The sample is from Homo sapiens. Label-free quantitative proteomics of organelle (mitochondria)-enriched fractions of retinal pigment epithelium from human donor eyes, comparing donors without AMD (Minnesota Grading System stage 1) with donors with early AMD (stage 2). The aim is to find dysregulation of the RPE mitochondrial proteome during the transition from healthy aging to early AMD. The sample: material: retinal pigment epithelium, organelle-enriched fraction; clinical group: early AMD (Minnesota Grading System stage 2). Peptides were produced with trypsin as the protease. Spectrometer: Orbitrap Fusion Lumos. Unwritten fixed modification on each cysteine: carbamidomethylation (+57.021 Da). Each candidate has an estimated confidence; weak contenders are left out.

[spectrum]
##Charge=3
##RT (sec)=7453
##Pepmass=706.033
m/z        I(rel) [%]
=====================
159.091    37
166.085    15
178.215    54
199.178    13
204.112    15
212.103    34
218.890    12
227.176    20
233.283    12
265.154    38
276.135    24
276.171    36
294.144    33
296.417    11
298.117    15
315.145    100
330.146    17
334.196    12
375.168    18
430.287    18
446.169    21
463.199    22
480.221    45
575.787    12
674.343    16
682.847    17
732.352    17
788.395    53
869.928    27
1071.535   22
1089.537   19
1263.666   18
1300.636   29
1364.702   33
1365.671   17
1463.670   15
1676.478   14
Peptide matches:
1) FKPSYVHSFGLTPNYIVF (prob. 0.90)
Calculated monoisotopic mass: 2115.0829 Da
Matched intensity: 30%
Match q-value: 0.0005
Measured neutral mass: 2115.077 Da
Order not fixed by the main ion series: F1-K2, P3-G10, P13-N14
Peaks accounted for: 166.085 y1 | 265.154 y2 | 276.171 b2 | 375.168 int(PNY) | 575.787 b10++ | 674.343 b12-NH3++ | 682.847 b12++ | 788.395 b14++ | 869.928 b15++ | 1263.666 b11 | 1364.702 b12